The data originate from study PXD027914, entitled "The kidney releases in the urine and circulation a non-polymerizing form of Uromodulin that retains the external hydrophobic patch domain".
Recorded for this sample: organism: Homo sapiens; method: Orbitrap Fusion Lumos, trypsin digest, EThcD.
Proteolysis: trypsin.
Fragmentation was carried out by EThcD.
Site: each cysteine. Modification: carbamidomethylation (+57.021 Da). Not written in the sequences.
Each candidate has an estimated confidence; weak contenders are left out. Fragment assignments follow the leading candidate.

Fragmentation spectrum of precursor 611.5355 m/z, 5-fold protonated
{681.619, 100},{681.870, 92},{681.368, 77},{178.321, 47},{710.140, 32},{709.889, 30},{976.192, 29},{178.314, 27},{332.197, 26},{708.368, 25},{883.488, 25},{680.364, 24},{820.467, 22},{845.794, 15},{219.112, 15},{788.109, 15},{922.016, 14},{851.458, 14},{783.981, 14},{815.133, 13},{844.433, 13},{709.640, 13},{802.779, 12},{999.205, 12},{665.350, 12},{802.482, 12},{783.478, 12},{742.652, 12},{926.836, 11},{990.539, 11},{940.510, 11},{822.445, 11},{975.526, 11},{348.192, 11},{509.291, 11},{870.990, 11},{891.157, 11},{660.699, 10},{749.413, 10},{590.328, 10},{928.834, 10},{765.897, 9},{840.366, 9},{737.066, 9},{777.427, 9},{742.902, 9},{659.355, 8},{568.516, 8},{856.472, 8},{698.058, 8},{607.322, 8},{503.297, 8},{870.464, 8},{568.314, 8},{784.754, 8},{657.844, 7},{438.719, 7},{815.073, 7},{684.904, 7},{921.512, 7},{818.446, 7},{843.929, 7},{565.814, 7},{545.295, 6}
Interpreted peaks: 665.350 = y5; 545.295 = y24^5; 777.427 = z6; 607.322 = z10++; 657.844 = z11++ +T; 708.368 = z12++ +T; 843.929 = z14++ +RD; 680.364 = z17+++ +RPV; 784.754 = z20+++ +VDV; 822.445 = z21+++ +L; 851.458 = z22+++ +S; 870.464 = z23+++ +G; 940.510 = z25+++ +LP; 219.112 = b2 +AF; 332.197 = b3 +L; 503.297 = c5; 590.328 = c6 +S; 802.482 = c8 +LV; 684.904 = c13++; 820.467 = c15++ +RD; 870.990 = c16++ +T; 921.512 = c17++ +T; 698.058 = c19+++ +HL; 802.779 = c22+++ +EGK; 845.794 = c23+++ +E; 883.488 = c24+++ +L; 975.526 = c26+++ +EF; 844.433 = z14++ 13C; 922.016 = c17++ 13C
Best candidate: AFLPGSLVDVRPVRDTTHLEGKELEFK
Assignment confidence: confident, 99%
Chemical formula: C138H221N37O41 | Theoretical neutral mass: 3052.6346 Da | Precursor mass error: +2.1 ppm | Bond coverage: 18 of 26 | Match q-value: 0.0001